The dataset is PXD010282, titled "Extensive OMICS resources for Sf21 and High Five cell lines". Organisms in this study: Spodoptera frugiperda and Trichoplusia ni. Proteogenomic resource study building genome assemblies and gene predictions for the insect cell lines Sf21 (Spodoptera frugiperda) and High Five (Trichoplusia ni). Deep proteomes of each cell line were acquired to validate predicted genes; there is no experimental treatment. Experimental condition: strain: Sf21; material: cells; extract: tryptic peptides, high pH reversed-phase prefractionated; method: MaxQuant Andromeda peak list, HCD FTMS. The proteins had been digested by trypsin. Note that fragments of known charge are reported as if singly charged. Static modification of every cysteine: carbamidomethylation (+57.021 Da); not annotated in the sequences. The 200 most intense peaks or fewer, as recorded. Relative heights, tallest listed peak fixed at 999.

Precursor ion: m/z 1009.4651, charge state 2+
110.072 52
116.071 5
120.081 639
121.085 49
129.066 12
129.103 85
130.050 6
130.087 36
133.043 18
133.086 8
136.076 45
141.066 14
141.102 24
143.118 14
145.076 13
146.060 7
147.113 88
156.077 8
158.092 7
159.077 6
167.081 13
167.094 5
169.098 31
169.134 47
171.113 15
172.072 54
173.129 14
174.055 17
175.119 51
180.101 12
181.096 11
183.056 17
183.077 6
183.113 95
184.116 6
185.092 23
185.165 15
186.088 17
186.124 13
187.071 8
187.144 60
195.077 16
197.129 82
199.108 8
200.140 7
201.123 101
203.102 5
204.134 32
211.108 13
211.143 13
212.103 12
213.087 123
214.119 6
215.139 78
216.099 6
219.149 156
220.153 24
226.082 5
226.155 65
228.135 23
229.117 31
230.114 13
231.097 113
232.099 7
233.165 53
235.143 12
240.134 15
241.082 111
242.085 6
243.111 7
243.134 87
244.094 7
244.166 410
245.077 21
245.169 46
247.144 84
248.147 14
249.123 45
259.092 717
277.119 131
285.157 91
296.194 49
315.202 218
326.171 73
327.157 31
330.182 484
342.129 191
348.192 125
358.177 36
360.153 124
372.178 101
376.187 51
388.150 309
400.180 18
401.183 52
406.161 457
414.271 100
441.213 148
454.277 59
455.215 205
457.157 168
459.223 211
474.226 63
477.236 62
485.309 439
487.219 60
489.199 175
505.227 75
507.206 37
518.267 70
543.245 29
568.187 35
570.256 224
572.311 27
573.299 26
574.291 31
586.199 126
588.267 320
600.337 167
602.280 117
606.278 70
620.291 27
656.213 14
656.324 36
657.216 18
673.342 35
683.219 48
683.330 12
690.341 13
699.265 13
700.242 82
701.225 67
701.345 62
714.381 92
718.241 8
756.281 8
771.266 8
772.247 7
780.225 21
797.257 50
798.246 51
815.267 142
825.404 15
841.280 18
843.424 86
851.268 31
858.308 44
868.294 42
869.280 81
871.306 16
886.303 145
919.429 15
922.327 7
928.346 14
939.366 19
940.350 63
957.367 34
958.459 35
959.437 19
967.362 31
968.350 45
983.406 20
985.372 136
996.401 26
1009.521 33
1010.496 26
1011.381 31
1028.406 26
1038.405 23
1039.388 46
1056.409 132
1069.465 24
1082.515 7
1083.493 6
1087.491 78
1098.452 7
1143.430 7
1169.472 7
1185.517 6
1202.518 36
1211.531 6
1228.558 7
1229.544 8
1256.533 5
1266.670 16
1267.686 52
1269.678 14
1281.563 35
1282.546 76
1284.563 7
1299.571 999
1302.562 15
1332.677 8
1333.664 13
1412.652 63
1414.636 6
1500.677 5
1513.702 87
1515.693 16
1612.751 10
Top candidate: EEFVTIPDEDENN[+0.9840]AVAPK
How sure: 0.98
Chemical formula: C87H132N20O35; Calculated mass: 2016.9164 Da; Neutral mass: 2016.916 Da
Assigned peaks: imm(F) 120.081, imm(F)+i 121.085, y1-H2O 129.103, y1-NH3 130.087, int AP-CO 141.102, int AV-CO 143.118, y1 147.113, int N[+0.9840]A-CO 159.077, int AP 169.098, int AV 171.113, int VT-CO 173.129, int VT-H2O 183.113, int VT-H2O+i 184.116, int PD-CO 185.092, int N[+0.9840]A 187.071, int TI-CO 187.144, int TI-H2O 197.129, int VT 201.123, int IP 211.143, int PD 213.087, int TI 215.139, int EN-CO 216.099, int FV-CO 219.149, int FV-CO+i 220.153, int EN-H2O 226.082, y2-H2O 226.155, a2 231.097, a2+i 232.099, b2-H2O 241.082, b2-H2O+i 242.085, int EN 244.094, y2 244.166, int DE 245.077, y2+i 245.169, int FV 247.144, int FV+i 248.147, int EF-CO 249.123, b2 259.092, int EF 277.119, y3 315.202, int IPD 326.171, int FVT-H2O 330.182, int PDE 342.129, int FVT 348.192, int EFV-H2O 358.177, int EFV 376.187, b3-H2O 388.150, int NN[+0.9840]AV 400.180, b3 406.161, y4 414.271, int IPDE 455.215, int PDED 457.157, a4 477.236, y5 485.309, b4-H2O 487.219, b4 505.227, int PDEDE 586.199, b5-H2O 588.267, y6 600.337, b5 606.278, int PDEDEN 700.242, b6-H2O 701.345, y7 714.381, y8-H2O 825.404, y8 843.424, y10 1087.491, y11 1202.518, y12-H2O 1281.563, y12-NH3 1282.546, y12 1299.571, y13 1412.652, y14 1513.702